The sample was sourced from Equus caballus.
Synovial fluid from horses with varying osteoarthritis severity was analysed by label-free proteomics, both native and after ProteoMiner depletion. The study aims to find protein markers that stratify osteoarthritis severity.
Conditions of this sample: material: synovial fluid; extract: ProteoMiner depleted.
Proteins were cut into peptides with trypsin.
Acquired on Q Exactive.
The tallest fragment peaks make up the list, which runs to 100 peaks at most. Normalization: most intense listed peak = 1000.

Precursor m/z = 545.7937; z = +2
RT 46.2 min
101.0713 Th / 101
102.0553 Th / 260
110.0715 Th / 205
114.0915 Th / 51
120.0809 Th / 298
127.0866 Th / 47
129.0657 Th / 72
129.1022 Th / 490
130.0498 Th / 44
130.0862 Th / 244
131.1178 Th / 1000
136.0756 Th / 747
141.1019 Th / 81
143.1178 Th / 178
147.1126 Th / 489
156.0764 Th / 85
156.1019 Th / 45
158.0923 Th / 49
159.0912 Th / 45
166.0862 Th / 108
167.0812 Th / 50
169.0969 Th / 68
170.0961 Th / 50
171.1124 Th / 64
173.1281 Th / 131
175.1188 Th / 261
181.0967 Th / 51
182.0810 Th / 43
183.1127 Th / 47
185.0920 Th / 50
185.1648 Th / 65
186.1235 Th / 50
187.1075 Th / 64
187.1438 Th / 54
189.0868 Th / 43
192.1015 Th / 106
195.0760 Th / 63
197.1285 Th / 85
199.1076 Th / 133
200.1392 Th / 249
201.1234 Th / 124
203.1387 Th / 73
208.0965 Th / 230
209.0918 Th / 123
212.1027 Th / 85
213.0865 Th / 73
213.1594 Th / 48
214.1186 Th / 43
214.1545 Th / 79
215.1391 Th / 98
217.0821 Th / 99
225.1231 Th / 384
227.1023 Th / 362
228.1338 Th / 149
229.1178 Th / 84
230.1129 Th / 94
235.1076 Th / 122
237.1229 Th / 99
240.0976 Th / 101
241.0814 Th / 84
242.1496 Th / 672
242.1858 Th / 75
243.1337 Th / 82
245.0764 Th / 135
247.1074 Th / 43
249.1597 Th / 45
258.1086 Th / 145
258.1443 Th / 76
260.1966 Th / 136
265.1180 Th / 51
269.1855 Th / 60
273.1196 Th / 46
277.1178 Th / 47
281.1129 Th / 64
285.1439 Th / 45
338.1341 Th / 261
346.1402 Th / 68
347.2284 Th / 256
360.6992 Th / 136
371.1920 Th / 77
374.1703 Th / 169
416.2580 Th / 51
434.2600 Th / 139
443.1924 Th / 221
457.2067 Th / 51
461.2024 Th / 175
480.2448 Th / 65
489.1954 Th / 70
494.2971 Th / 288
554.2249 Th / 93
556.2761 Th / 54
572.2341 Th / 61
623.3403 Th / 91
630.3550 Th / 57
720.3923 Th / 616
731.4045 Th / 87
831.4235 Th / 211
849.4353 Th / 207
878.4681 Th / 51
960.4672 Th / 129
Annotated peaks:
- y1+, 147.1126
- y2+, 260.1966
- y3+, 347.2284
- y4+, 494.2971
- y5+, 623.3403
- y6+, 720.3923
- y6++, 360.6992
- y7+, 849.4353
- b2+, 242.1496
- b3+, 371.1920
- y1-H2O+, 129.1022
- y1-NH3+, 130.0862
- y2-H2O+, 242.1858
- y7-H2O+, 831.4235
- y8-NH3+, 960.4672
- y8-H2O++, 480.2448
- b2-NH3+, 225.1231
- a2+, 214.1545
- internal PEF, 374.1703
- internal PEFS, 461.2024
- immonium Q, 101.0713
- immonium E, 102.0553
- immonium F, 120.0809
Suggested sequence: LQEPEFSIK
Posterior probability: 0.99
Lower-ranked matches: none found
PTMs: none
Formula: C50H79N11O16
Calculated mass: 1089.5706 Da
Error: +2.0 ppm
Matched intensity: 39%
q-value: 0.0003
Cleavage: one end was not made by the enzyme
Residues the ladder does not order: L1-Q2